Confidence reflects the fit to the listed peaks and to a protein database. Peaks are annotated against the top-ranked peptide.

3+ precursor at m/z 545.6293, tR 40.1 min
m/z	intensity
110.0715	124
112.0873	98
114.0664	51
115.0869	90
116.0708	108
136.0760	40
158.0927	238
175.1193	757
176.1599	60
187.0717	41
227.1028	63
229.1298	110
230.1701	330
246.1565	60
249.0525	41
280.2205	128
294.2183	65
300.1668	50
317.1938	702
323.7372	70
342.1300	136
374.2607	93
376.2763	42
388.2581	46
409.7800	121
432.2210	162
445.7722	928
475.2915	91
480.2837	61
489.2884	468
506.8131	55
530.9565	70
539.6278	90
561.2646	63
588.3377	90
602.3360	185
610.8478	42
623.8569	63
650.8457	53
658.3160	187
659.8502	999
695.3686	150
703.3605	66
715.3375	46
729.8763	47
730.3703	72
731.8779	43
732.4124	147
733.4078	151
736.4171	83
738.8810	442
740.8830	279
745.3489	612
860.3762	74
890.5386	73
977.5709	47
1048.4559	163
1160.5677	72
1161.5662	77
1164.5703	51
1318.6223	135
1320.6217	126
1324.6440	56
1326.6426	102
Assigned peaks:
175.1193,y1
246.1565,y2
317.1938,y3
432.2210,y4
561.2646,y5
658.3160,y6
745.3489,y7
860.3762,y8
1048.4559,y10
294.2183,b1 2+
388.2581,b3 2+
890.5386,b4
445.7722,b4 2+
977.5709,b5
489.2884,b5 2+
602.3360,b7 2+
659.8502,b8 2+
695.3686,b9 2+
158.0927,y1-NH3
229.1298,y2-NH3
300.1668,y3-NH3
480.2837,b5-H2O 2+
650.8457,b8-H2O 2+
539.6278,precursor-H2O 3+
187.0717,int DA
227.1028,int PE
342.1300,int PED
112.0873,imm. R-NH3
230.1701,whole tag
Suggested sequence: (tmt)-K(tmt)STDSPEDAAR [99%]
Mods: a TMT 6/10/11-plex tag on the N-terminus and a TMT 6/10/11-plex tag on K1
Calculated monoisotopic mass: 1633.8677 Da
Precursor error: -1.0 ppm
Intensity explained: 68%
Cleavages seen: 9 of 10
Source protein: Cytochrome c oxidase assembly protein COX11, mitochondrial (Cox11, Q9VMQ6)
Protein positions: 36-46
Species: Drosophila melanogaster
Cleavage: one end was not made by the enzyme

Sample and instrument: The sample was prepared from Drosophila melanogaster. The sample: extract: iPOND streptavidin pull-down of EdU-labelled nascent chromatin; multiplexed conditions: EdU pulse and thymidine chase replicates. The proteins had been digested by trypsin. The fragments were produced by HCD.